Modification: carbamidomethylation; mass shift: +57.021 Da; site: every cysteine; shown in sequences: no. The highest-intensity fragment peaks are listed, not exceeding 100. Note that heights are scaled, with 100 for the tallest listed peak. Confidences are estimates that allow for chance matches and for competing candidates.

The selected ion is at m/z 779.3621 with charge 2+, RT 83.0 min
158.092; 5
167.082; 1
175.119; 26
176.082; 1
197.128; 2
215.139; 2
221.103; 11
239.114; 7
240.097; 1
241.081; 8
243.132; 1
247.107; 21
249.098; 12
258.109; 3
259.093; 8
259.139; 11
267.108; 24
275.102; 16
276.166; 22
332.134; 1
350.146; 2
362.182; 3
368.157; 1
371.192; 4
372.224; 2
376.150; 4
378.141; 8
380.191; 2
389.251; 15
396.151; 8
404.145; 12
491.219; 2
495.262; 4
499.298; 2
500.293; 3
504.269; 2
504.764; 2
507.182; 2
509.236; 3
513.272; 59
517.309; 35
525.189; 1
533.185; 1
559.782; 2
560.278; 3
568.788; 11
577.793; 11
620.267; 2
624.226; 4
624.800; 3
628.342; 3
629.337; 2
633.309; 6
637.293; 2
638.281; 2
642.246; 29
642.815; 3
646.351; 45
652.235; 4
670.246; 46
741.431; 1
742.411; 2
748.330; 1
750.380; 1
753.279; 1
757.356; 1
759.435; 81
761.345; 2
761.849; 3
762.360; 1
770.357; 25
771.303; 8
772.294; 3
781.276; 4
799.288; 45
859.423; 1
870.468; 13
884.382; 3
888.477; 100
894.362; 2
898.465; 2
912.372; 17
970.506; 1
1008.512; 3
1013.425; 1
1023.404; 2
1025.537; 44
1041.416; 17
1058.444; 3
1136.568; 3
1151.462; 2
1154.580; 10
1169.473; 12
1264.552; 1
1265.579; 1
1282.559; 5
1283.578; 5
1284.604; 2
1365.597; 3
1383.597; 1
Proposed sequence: [Gln->pyro-Glu]-QYEEHELEQITR
Certainty: 0.99
Formula: C67H100N18O25; Calculated monoisotopic mass: 1556.7107 Da; Precursor error: -0.7 ppm; Intensity explained: 88%; Bond coverage: 10 of 11; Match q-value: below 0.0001; From protein: Glutamate dehydrogenase (SPO1743, Q5LSM4); Residues: 116-127; Neutral mass: 1556.710 Da; Order not shown by the fragments: Q1-Y2
Identified fragments: y1-NH3 (158.092), y1 (175.119), internal IT-H2O (197.128), internal IT (215.139), internal EH-CO (239.114), internal EQ-H2O (240.097), internal EE-H2O (241.081), internal EL (243.132), a2 (247.107), internal EH-H2O (249.098), internal EQ (258.109), internal EE (259.093), y2-NH3 (259.139), internal EH (267.108), b2 (275.102), y2 (276.166), internal HEL-H2O (362.182), internal LEQ (371.192), y3-NH3 (372.224), a3 (376.150), internal EEH-H2O (378.141), internal HEL (380.191), y3 (389.251), internal EEH (396.151), b3 (404.145), y4-H2O (499.298), y8-H2O 2+ (504.269), y8-NH3 2+ (504.764), internal EHEL (509.236), y8 2+ (513.272), y4 (517.309), b4 (533.185), y9-H2O 2+ (568.788), y9 2+ (577.793), y5-H2O (628.342), y10-H2O 2+ (633.309), y5 (646.351), b5-H2O (652.235), b5 (670.246), y6-H2O (741.431), y6-NH3 (742.411), y6 (759.435), parent-H2O 2+ (770.357), b6-H2O (781.276), b6 (799.288), y7-H2O (870.468), a7 (884.382), y7 (888.477), b7-H2O (894.362), b7 (912.372), y8-NH3 (1008.512), a8 (1013.425), b8-H2O (1023.404), y8 (1025.537), b8 (1041.416), y9-H2O (1136.568), b9-H2O (1151.462), y9 (1154.580), b9 (1169.473), b10-H2O (1264.552), b10 (1282.559), b11-H2O (1365.597), b11 (1383.597)

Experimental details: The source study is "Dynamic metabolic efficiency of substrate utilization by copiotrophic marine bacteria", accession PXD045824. The study covers Alteromonas macleodii and Ruegeria pomeroyi DSS-3. The sample: strain: DSS-3; material: cells; medium: glucose + acetate. Proteins were digested with trypsin. The mass spectrometer was Orbitrap Fusion.